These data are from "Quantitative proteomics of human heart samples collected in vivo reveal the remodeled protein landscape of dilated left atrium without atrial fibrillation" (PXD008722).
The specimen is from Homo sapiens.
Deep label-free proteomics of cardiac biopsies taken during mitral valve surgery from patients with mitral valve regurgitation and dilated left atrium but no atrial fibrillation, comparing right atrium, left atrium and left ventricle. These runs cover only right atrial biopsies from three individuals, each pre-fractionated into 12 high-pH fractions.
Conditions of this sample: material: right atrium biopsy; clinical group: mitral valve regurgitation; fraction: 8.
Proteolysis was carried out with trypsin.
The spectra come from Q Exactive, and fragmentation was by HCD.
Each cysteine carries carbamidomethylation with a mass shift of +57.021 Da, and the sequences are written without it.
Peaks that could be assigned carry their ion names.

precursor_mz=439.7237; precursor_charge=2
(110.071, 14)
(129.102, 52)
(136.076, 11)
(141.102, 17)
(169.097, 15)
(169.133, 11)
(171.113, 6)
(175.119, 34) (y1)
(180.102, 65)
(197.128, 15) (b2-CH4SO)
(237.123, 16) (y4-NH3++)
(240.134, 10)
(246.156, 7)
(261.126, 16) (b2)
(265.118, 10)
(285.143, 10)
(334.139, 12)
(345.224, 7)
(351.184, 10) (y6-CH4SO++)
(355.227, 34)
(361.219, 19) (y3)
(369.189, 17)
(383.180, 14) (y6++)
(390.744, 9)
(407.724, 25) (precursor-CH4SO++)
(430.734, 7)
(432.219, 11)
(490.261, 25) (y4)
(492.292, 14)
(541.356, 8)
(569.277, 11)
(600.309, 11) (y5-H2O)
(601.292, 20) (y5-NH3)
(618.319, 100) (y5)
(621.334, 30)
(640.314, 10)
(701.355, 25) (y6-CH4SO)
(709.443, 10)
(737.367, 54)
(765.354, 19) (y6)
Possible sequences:
1) LM(ox)QESVR | confident
Mods: oxidation on M2
Monoisotopic mass: 877.4328 Da
From protein: DnaJ homolog subfamily C member 11 (DNAJC11, Q9NVH1)
Location: 444-450
Species: Homo sapiens
Order not shown by the fragments: S5-V6